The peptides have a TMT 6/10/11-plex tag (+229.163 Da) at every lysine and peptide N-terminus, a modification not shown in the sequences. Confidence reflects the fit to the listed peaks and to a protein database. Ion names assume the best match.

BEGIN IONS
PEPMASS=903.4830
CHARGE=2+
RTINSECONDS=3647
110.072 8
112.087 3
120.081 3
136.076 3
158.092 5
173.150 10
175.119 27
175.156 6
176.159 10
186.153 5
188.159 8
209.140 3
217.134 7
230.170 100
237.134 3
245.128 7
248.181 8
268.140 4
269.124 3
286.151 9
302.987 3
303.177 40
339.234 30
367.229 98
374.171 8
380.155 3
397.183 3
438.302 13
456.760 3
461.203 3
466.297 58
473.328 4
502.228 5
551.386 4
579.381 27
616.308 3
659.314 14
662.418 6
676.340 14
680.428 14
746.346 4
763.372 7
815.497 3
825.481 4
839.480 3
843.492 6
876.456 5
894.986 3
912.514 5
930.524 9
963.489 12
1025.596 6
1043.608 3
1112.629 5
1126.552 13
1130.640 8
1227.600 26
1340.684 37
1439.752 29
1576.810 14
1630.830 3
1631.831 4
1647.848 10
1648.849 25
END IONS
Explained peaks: 175.119: y1; 303.177: y2; 676.340: y5; 763.372: y6; 876.456: y7; 963.489: y8; 1126.552: y9; 1227.600: y10; 1340.684: y11; 1439.752: y12; 367.229: b1; 466.297: b2; 579.381: b3; 680.428: b4; 843.492: b5; 930.524: b6; 1043.608: b7; 1130.640: b8; 158.092: y1-17; 286.151: y2-17; 659.314: y5-17; 746.346: y6-17; 662.418: b4-18; 825.481: b5-18; 912.514: b6-18; 456.760: b6-18^2; 1025.596: b7-18; 1112.629: b8-18; 339.234: a1; 438.302: a2; 551.386: a3; 815.497: a5; 217.134: PF-28 internal; 245.128: PF internal; 374.171: PFE internal; 461.203: SPFE internal; 502.228: PFEQ internal; 110.072: imm(H); 112.087: imm(R-17); 120.081: imm(F); 136.076: imm(Y); 230.170: intact tag
Call: HVITYSLSPFEQR [high]
Mods: only the fixed ones | Molecular formula: C80[13C]4H129N20[15N]O23 | Calculated mass: 1804.9675 Da | Matched intensity: 83% | Bond coverage: 10 of 12 | Protein match: Cytochrome b-c1 complex subunit 8 (UQCRQ, A0A3Q2HF92) | Residues: 114-126 | Organism: Equus caballus | Measured neutral mass: 1804.951 Da | Residues the ladder does not order: P9-E11

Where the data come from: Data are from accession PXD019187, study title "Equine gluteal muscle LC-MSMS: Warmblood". Sampled organism(s): Equus caballus. Experimental condition: strain: Warmblood; material: gluteus medius muscle; mixed groups: myofibrillar myopathy and control horses in one TMT10 set; extract: RIPA buffer protein extract, tryptic peptides. Enzyme: trypsin. Measurements were performed with Q Exactive HF as the instrument.